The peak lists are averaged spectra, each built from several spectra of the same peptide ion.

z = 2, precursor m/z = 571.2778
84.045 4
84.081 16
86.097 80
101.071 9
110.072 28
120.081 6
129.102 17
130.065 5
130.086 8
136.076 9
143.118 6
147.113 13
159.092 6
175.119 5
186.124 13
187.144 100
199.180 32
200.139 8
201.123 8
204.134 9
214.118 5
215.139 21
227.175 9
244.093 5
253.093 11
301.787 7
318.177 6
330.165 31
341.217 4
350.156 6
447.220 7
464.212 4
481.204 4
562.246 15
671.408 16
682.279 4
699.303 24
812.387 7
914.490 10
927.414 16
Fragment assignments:
84.045 → imm E-H2O
84.081 → imm K-NH3
86.097 → imm L/I
110.072 → imm H
129.102 → y1-H2O
130.086 → y1-NH3
147.113 → y1
186.124 → y2-H2O
187.144 → a2
204.134 → y2
215.139 → b2
244.093 → int(EN)
253.093 → int(HD)
318.177 → y3
330.165 → b3
350.156 → y6 2+
447.220 → y4
464.212 → y8 2+
481.204 → int(DIHD)
562.246 → y5
682.279 → y6-NH3
699.303 → y6
812.387 → y7
927.414 → y8
Assignment: TLDIHDENGK
Posterior probability: 99%
Elemental formula: C47H76N14O19
Share of listed intensity explained: 76%
Bond coverage: 8 of 9
From protein: Aerobic glycerol-3-phosphate dehydrogenase (glpD, P13035)
Order not fixed by the main ion series: T1-L2

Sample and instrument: The sample was obtained from Escherichia coli. Fragmentation | HCD.